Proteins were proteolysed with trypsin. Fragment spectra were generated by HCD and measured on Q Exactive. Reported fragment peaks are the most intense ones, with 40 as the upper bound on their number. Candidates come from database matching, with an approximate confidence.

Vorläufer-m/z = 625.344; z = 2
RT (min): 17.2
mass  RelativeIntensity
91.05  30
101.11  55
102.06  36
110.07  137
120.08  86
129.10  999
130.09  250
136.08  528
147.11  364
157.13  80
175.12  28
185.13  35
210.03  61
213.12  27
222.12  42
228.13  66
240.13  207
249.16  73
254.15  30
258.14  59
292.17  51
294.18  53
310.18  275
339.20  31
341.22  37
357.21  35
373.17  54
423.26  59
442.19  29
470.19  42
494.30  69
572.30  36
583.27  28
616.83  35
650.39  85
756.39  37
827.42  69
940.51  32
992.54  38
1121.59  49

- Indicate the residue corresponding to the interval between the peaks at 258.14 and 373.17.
  Here the gap is 115.03, a match for aspartate (D) with its residue mass of 115.03.

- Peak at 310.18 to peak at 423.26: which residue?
  The gap amounts to 113.08; the matching residue is leucine or isoleucine (L/I) at residue mass 113.08.

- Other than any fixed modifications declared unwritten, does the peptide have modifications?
  No, none to report.

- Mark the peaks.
  a1	101.11
E immonium	102.06
y1-H2O	129.10
y1-NH3	130.09
Y immonium	136.08
y1	147.11
int AL-CO	157.13
int AL	185.13
int NI	228.13
b2-H2O	240.13
b2	258.14
y2-H2O	292.17
y2	310.18
int IGVA	341.22
b3	373.17
y3	423.26
b4-NH3	470.19
y4	494.30
b5-NH3	583.27
precursor-NH3^2	616.83
y6	650.39
b7	756.39
b8	827.42
b9	940.51
y9	992.54
y10	1121.59

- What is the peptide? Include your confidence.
    KEDNIGVALYK - high, 99%

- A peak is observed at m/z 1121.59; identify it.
  m/z 1121.59 is assigned as y10, that is, the last 10 residues (EDNIGVALYK), charge 1+.